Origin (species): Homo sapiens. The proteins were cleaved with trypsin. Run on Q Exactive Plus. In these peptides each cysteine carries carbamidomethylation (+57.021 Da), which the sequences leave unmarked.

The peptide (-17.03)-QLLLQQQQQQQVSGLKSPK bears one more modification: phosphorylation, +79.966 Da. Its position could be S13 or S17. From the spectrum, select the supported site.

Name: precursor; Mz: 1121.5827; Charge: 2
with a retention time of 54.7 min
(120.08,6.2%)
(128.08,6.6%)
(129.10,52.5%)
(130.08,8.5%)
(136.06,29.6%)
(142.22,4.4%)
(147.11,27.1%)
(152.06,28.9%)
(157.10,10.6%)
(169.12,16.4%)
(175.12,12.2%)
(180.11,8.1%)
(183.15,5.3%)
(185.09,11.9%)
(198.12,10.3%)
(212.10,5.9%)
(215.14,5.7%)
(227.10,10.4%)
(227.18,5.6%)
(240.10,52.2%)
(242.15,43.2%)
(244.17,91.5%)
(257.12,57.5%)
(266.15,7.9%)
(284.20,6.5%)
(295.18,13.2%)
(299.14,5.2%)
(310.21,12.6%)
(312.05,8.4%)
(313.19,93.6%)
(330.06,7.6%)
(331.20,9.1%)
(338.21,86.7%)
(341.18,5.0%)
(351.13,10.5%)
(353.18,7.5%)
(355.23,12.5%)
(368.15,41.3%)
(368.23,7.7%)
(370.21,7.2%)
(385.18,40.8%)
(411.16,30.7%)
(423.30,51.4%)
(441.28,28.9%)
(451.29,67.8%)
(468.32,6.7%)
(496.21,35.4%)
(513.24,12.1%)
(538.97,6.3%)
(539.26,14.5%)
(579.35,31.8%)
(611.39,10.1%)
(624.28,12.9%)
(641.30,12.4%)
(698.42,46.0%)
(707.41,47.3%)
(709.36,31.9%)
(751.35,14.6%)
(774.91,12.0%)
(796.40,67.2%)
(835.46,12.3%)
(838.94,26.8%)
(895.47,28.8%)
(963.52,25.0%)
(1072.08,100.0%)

Site: S17. Peptide: (-17.03)-QLLLQQQQQQQVSGLKS(+79.97)PK. Ion evidence (y3+ at 411.16, y4+ at 539.26 and y6+ at 709.36) fits S17, not S13.

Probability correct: 99%
Ions assigned: 129.10 y1-H2O+ | 130.08 y1-NH3+ | 147.11 y1+ | 227.18 int LL | 242.15 int LQ | 244.17 y2+ | 257.12 int QQ | 310.21 a3+ | 313.19 y3-H3PO4+ | 338.21 b3+ | 355.23 int LLQ | 370.21 int LQQ | 385.18 int QQQ | 411.16 y3+ | 423.30 a4+ | 441.28 y4-H3PO4+ | 451.29 b4+ | 468.32 int LLLQ | 513.24 int QQQQ | 539.26 y4+ | 579.35 b5+ | 611.39 y6-H3PO4+ | 698.42 y7-H3PO4+ | 707.41 b6+ | 709.36 y6+ | 796.40 y7+ | 835.46 b7+ | 895.47 y8+ | 963.52 b8+